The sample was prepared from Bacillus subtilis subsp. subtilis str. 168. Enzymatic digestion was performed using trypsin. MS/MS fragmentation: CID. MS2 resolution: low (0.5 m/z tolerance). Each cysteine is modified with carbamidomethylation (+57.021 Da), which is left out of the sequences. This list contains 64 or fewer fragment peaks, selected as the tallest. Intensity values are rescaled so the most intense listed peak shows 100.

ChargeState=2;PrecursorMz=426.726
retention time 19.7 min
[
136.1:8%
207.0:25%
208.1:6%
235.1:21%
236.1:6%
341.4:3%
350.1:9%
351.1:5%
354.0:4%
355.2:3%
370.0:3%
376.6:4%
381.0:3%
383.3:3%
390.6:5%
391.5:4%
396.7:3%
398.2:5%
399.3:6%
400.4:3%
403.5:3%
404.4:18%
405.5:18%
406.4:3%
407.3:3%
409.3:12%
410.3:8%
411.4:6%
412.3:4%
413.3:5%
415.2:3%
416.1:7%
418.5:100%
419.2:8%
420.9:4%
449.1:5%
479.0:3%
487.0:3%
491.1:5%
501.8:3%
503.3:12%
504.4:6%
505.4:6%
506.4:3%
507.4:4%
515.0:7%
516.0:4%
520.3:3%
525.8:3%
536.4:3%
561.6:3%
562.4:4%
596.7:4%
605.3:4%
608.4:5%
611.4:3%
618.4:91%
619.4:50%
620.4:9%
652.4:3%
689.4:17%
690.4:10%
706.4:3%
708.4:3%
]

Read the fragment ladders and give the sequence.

A precursor at m/z 426.726 with charge 2+ means a neutral mass of 851.437 Da.

Take water plus a proton (19.018) as the start and read the y series from the C-terminus:
y(n) 404.4: +385.4 = a stretch that the mass alone does not identify
y(n) 503.3: +98.9 = V
y(n) 618.4: +115.1 = D
y(n) 689.4: +71.0 = A
Between the last y ion and the whole peptide (MH+): 163.0 = Y

b series, N-terminal residue first, counted from a proton (1.007):
b2 235.1: +234.1 = a gap that fits A + Y, or F + S, or H + P, or M(+15.99) + S (order open)
b3 350.1: +115.0 = D
b4 449.1: +99.0 = V
b(n) 706.4: +257.3 = a gap that fits A + W, or C(+57.02) + P, or E + K/Q, or R + T (order open)
Subtracting water and the last b ion from MH+: 128.0 = K/Q

That gives YADV[gap 257.3](K/Q); these steps do not settle the rest.

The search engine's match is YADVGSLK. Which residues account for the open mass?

- GSL: calculated 257.138, observed 257.3
Peptide mass: 851.439 Da (calculated).

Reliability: 0.99
Explained peaks:
- a(2)+, 207.0
- b(2)+, 235.1
- b(3)+, 350.1
- y(4)+, 404.4
- parent-NH3++, 418.5
- b(4)+, 449.1
- y(5)+, 503.3
- y(6)+, 618.4
- y(7)+, 689.4
- b(7)+, 706.4